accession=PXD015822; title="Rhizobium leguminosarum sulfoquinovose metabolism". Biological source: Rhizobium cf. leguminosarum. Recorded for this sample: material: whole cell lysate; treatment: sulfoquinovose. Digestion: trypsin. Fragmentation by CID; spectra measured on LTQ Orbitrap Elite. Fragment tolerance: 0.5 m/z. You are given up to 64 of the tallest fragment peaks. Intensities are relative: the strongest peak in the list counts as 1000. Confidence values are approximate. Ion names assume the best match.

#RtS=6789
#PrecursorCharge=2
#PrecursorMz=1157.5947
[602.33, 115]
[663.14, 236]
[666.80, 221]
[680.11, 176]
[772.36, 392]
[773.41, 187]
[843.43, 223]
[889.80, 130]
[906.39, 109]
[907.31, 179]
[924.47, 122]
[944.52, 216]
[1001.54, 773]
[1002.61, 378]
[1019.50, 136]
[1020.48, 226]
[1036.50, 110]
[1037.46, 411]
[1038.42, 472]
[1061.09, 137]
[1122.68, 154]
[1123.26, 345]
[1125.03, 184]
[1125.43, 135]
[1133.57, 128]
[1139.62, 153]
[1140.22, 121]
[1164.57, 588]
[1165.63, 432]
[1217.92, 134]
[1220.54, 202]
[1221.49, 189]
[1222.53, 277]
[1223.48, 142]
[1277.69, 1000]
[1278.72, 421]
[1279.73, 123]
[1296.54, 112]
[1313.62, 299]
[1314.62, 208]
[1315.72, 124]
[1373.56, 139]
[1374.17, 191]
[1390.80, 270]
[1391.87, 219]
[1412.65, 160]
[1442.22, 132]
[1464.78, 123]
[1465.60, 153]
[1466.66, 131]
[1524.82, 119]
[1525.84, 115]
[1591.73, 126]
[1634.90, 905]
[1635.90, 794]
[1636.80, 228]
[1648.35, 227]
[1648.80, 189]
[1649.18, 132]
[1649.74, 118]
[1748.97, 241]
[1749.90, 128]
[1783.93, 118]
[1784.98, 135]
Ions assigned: 602.33 [y6+], 772.36 [y8+ +GL], 843.43 [y9+ +A], 944.52 [y10+ +T], 1001.54 [y11+ +G], 1164.57 [y12+ +Y], 1277.69 [y13+ +L], 1390.80 [y14+ +L], 1634.90 [y16+ +PF], 1748.97 [y17+ +N], 680.11 [b6+], 924.47 [b8+ +PF], 1037.46 [b9+ +L], 1313.62 [b11+ +LY], 1783.93 [b17+], 663.14 [b6-NH3+], 906.39 [b8-H2O+], 907.31 [b8-NH3+], 1019.50 [b9-H2O+], 1020.48 [b9-NH3+], 1133.57 [b10-NH3+], 1296.54 [b11-NH3+], 773.41 [y8+ isotope], 1002.61 [y11+ isotope], 1165.63 [y12+ isotope], 1278.72 [y13+ isotope], 1314.62 [b11+ isotope], 1391.87 [y14+ isotope], 1635.90 [y16+ isotope], 1749.90 [y17+ isotope], 1784.98 [b17+ isotope]
Suggested sequence: VGYDMNPFLLYGTAGLAIGDVK
How sure: about even, 50%
Next best: VGYDMNPFLLYGTAGLALGDVK (about even, 50%)
The I/L forms fit the peaks equally well.
Precursor neutral mass: 2313.175 Da